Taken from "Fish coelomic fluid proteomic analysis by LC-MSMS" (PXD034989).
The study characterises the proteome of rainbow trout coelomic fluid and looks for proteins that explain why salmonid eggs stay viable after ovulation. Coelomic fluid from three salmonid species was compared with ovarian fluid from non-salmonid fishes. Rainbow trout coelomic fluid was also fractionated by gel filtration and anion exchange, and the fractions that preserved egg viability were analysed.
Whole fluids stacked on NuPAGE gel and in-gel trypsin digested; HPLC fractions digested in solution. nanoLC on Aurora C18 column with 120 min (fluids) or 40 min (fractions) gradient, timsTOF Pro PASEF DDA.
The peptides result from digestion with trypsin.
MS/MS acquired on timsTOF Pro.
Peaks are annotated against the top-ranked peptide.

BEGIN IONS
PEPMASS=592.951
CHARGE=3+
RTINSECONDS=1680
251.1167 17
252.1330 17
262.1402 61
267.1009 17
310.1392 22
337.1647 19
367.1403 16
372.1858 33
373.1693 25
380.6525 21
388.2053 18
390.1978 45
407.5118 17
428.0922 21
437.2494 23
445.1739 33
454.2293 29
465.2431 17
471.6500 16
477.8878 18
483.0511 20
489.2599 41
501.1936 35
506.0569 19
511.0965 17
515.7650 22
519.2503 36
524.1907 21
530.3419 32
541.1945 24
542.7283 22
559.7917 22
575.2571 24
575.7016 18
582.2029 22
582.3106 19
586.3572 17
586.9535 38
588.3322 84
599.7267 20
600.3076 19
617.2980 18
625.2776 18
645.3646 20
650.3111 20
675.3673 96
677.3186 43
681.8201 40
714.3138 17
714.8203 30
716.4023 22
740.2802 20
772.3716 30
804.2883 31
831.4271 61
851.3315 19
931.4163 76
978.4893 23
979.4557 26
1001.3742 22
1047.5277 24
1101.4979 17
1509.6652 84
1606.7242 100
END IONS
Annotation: 262.1402 [y2] | 390.1978 [y3] | 489.2599 [y4] | 588.3322 [y5] | 675.3673 [y6] | 1047.5277 [y9] | 617.2980 [y11 2+] | 681.8201 [y12 2+] | 1509.6652 [y13] | 1606.7242 [y14] | 372.1858 [y3-H2O] | 373.1693 [y3-NH3] | 542.7283 [b10-H2O 2+] | 445.1739 [internal PM[Oxidation]EA]
Plausible peptides:
#1 GLPM[Oxidation]EADEDKSVVQDK [99%]
PTMs: oxidation on M4
Molecular formula: C73H121N19O30S
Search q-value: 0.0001
Precursor neutral mass: 1775.831 Da
Order not fixed by the main ion series: G1-L2, A6-D7, E8-K10, D15-K16